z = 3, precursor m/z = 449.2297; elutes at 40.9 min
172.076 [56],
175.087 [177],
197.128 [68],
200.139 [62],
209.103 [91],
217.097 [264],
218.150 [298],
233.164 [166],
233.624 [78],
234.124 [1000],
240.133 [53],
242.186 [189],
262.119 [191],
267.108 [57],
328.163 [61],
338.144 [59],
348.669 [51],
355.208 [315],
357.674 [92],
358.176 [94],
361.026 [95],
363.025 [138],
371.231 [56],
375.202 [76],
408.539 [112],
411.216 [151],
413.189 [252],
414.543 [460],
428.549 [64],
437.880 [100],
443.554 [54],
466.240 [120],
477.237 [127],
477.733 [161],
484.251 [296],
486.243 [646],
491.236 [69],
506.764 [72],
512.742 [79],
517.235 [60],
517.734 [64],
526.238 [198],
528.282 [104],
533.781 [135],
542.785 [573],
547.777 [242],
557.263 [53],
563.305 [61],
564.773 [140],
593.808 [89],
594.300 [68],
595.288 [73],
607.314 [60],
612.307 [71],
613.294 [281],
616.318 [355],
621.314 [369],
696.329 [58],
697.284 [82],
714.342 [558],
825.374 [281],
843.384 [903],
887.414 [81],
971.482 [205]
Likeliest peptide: NFLKETEEHAK
Probability: 99%
Elemental formula: C59H92N16O20
Monoisotopic mass: 1344.6674 Da
Share of listed intensity explained: 69%
Backbone bonds with an ion: 9 of 10
Organism: Aquifex aeolicus
Residues the ladder does not order: A10-K11
Annotated peaks: y2-H2O at 200.139, internal HA at 209.103, y2 at 218.150, y4-H2O^2+ at 233.624, a2 at 234.124, internal LK at 242.186, b2 at 262.119, internal EH at 267.108, internal EHA at 338.144, y6-H2O^2+ at 348.669, y3 at 355.208, y6^2+ at 357.674, b3-NH3 at 358.176, internal LKE at 371.231, b3 at 375.202, y10^3+ at 411.216, y7-H2O^2+ at 413.189, precursor-NH3^3+ at 443.554, y4-H2O at 466.240, y8-H2O^2+ at 477.237, y8-NH3^2+ at 477.733, y4 at 484.251, y8^2+ at 486.243, y9-H2O^2+ at 533.781, y9^2+ at 542.785, b9^2+ at 564.773, y5-H2O at 595.288, y10-H2O^2+ at 607.314, y5 at 613.294, y10^2+ at 616.318, y6-H2O at 696.329, y6 at 714.342, y7-H2O at 825.374, y7 at 843.384, y8 at 971.482

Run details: Sample species: Aquifex aeolicus. Sample conditions: strain: VF5; material: cells; medium: SME mineral medium with H2/CO2 and thiosulfate; time: late exponential phase; extract: soluble fraction. Digestion: trypsin. The instrument was Q Exactive, and the fragmentation method was HCD.